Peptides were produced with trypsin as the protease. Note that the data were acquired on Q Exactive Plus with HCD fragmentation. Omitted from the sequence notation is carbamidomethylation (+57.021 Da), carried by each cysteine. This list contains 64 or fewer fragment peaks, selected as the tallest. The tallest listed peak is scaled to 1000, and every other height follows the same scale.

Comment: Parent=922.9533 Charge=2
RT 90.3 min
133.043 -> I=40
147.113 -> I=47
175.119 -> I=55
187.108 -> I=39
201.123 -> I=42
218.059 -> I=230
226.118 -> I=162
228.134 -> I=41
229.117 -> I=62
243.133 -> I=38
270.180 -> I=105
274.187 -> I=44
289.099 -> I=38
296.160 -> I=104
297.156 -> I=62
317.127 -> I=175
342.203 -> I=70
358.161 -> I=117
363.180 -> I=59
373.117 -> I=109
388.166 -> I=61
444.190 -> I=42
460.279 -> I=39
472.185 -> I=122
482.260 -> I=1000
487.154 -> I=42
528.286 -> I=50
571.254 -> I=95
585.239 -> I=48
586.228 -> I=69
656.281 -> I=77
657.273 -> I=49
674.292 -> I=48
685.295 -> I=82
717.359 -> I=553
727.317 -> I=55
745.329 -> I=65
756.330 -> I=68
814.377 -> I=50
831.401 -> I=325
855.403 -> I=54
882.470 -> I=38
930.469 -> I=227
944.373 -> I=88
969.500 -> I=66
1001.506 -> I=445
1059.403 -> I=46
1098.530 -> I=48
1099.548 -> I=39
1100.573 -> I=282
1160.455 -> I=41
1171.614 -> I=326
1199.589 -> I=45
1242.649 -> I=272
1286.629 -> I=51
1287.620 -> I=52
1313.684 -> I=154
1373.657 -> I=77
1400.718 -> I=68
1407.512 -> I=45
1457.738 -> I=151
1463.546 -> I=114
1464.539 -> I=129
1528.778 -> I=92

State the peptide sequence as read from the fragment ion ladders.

At charge 2+, a precursor m/z of 922.9533 gives a neutral mass of 1843.892 Da.

y series read C-terminus first; origin at water plus a proton (19.018):
y1 147.113: +128.095 = K
y? 460.279: +313.166 = a gap, left open
y? 717.359: +257.080 = possibly C(+57.02) + P
y? 831.401: +114.042 = N
y? 930.469: +99.068 = V
y? 1001.506: +71.037 = A
y? 1100.573: +99.067 = V
y? 1171.614: +71.041 = A
y? 1242.649: +71.035 = A
y? 1313.684: +71.035 = A
y? 1400.718: +87.034 = S
y? 1457.738: +57.020 = G
y? 1528.778: +71.040 = A
Gap from the last y ion to MH+: 316.12 = possibly C(+57.02) + R

With a proton (1.007) as the starting point, the b ladder from the N-terminus reads:
b2 218.059: +217.052 = possibly C(+57.02) + G
b3 317.127: +99.068 = V
b4 388.166: +71.039 = A
b? 674.292: +286.126 = a gap, left open
b? 745.329: +71.037 = A

Combined: <217.052>VAGSAAAVAVN<257.080><313.166>K. These steps give only the mass of each gap.

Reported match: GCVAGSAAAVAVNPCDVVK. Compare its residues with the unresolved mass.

GC[Carbamidomethyl] weighs 217.052, for the gap of 217.052.
PC[Carbamidomethyl] weighs 257.083, for the gap of 257.080.
DVV weighs 313.164, for the gap of 313.166.
Whole peptide: calculated 1843.892 Da, measured 1843.892.

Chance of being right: 0.99
Peak annotations: 147.113 = y1 | 460.279 = y4 | 717.359 = y6 | 831.401 = y7 | 930.469 = y8 | 1001.506 = y9 | 1100.573 = y10 | 1171.614 = y11 | 1242.649 = y12 | 1313.684 = y13 | 1400.718 = y14 | 1457.738 = y15 | 1528.778 = y16 | 218.059 = b2 | 317.127 = b3 | 388.166 = b4 | 674.292 = b8 | 745.329 = b9 | 814.377 = y7-NH3 | 585.239 = b7-H2O | 656.281 = b8-H2O | 727.317 = b9-H2O | 228.134 = int. VAG | 270.180 = int. VAV | 373.117 = int. PCD | 472.185 = int. PCDV | 571.254 = int. PCDVV | 133.043 = Imm-C(cam)